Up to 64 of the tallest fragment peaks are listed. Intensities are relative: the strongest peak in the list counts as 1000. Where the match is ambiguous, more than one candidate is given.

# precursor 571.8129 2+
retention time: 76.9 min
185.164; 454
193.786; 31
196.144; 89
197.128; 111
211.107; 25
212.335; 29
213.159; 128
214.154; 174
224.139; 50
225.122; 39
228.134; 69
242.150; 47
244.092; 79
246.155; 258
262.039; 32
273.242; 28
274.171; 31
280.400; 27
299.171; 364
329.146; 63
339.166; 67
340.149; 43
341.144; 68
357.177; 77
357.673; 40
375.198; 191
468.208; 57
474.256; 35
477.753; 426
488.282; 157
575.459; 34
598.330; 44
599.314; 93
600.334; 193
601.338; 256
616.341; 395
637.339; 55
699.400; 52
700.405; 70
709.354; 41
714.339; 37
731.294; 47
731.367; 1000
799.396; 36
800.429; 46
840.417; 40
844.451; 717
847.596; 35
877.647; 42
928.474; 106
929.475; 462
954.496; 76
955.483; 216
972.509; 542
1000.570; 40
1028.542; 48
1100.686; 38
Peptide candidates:
1. AVQIDQIEAR (prob. 99%)
Elemental formula: C48H83N15O17 | Precursor error: +1.8 ppm | Intensity explained: 62% | Taxon: Chlorobaculum tepidum | Observed mass: 1141.611 Da
Peak annotations: y2 = 246.155 | y3 = 375.198 | y4 = 488.282 | y5 = 616.341 | y6 = 731.367 | y7 = 844.451 | y8 = 972.509 | b3 = 299.171 | y5-H2O = 598.330 | y5-NH3 = 599.314 | y6-NH3 = 714.339 | y6-NH3 2+ = 357.673 | y8-H2O = 954.496 | y8-NH3 = 955.483 | y8-H2O 2+ = 477.753 | int. QI-CO = 214.154 | int. VQ = 228.134 | int. QI = 242.150 | int. DQ = 244.092 | int. QID = 357.177

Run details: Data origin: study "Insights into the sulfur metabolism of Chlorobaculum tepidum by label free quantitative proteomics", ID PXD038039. organism=Chlorobaculum tepidum TLS. The sample: material: whole cell lysate; time: 20 hours post incubation. Digest: trypsin. Fragmentation technique: HCD.